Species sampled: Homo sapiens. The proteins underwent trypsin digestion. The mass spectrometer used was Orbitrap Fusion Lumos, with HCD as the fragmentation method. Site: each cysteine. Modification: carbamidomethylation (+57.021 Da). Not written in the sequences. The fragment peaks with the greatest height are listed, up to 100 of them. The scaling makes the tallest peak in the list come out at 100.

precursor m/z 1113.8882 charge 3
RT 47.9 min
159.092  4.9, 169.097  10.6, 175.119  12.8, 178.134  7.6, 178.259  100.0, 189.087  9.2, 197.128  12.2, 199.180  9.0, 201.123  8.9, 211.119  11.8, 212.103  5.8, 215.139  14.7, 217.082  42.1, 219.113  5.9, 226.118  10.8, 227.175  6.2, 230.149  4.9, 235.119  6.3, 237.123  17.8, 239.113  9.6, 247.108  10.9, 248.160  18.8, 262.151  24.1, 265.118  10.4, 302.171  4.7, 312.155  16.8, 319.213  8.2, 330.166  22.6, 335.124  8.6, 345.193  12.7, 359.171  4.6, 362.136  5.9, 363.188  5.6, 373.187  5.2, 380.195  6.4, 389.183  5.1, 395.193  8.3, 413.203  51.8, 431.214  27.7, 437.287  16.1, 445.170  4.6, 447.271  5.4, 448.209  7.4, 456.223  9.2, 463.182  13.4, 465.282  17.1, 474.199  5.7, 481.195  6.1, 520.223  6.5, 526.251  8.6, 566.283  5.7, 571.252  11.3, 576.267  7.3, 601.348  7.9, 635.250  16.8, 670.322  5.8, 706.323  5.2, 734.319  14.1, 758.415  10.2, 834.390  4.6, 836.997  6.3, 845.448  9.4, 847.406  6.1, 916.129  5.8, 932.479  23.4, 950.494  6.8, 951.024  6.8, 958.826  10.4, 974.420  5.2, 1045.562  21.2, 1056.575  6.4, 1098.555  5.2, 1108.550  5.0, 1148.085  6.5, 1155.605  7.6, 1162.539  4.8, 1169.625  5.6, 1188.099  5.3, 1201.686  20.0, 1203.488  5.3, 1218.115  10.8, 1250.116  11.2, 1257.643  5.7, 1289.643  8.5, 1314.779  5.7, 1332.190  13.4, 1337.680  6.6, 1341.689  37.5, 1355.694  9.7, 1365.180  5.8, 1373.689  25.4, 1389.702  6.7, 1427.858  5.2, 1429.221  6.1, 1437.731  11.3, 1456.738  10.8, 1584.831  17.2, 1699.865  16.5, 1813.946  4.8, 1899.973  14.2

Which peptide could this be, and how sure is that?
TDITYPAGFM(ox)DVISIDKTGENFRLIYDTK [firm]

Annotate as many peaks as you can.
mz,ion
189.087,a(2)
217.082,b(2)
226.118,int(PAG)
230.149,y(2)-H2O
248.160,y(2)
302.171,a(3)
312.155,b(3)-H2O
330.166,b(3)
362.136,int(M(ox)DV)
363.188,y(3)
373.187,int(PAGF)
389.183,int(YPAG)
413.203,b(4)-H2O
431.214,b(4)
520.223,int(PAGFM(ox))
526.251,y(4)
576.267,b(5)-H2O
635.250,int(PAGFM(ox)D)
950.494,y(16)++
1056.575,y(18)++
1169.625,y(9)
1257.643,y(22)-CH4SO++
1289.643,y(22)++
1337.680,y(11)-H2O
1341.689,y(24)-CH4SO++
1355.694,y(11)
1365.180,y(24)-NH3++
1373.689,y(24)++
1456.738,y(12)
1584.831,y(13)
1699.865,y(14)
1899.973,y(16)